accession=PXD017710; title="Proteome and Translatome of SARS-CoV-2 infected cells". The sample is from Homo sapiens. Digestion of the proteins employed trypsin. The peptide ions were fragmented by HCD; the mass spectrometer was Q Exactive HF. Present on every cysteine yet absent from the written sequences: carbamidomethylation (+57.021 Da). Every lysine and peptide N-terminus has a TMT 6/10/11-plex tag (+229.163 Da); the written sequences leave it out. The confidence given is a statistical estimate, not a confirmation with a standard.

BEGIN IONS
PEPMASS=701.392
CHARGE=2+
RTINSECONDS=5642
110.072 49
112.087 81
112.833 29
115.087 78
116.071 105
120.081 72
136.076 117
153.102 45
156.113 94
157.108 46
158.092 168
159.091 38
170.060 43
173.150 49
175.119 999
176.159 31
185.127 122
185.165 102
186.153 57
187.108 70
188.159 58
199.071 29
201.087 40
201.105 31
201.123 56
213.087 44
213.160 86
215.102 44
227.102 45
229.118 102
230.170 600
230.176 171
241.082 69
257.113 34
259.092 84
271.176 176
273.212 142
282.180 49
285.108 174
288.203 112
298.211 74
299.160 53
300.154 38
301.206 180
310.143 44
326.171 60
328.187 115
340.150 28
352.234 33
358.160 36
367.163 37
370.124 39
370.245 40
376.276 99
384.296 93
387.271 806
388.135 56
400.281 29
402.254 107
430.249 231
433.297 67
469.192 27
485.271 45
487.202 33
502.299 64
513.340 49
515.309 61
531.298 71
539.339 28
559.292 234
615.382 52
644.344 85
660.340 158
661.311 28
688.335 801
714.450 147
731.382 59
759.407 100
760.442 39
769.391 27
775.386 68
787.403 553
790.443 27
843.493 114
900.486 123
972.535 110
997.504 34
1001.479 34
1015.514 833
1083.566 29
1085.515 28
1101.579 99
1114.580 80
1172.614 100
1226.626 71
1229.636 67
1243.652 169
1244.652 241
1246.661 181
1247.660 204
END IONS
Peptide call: AEEEVLDVLR
Reliability: confident, 99%
Elemental formula: C58[13C]4H105N14[15N]O21 | Theoretical neutral mass: 1400.7714 Da | Cleavages seen: 9 of 9 | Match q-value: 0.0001 | From protein: BTB/POZ domain-containing protein KCTD18 (KCTD18, Q6PI47) | Protein positions: 6-15 | Neutral mass: 1400.769 Da | Order not fixed by the main ion series: none
Matched peaks: y1 175.119, y2 288.203, y3 387.271, y4 502.299, y5 615.382, y6 714.450, y7 843.493, y8 972.535, y9 1101.579, b1 301.206, b2 430.249, b3 559.292, b4 688.335, b5 787.403, b6 900.486, b7 1015.514, b8 1114.580, y1-H2O 157.108, y1-NH3 158.092, y2-NH3 271.176, y3-NH3 370.245, y4-NH3 485.271, y9-H2O 1083.566, b5-H2O 769.391, b7-H2O 997.504, a1 273.212, a2 402.254, a3 531.298, a4 660.340, a5 759.407, internal VL-CO 185.165, internal DV-CO 187.108, internal EV-CO 201.123, internal VL 213.160, internal DV 215.102, internal EV 229.118, internal EE-H2O 241.082, internal EE 259.092, internal VLD 328.187, internal EEV-H2O 340.150, internal EEV 358.160, internal EEE-H2O 370.124, internal EEE 388.135, internal EEEV 487.202, Imm-R-NH3 112.087, intact tag 230.170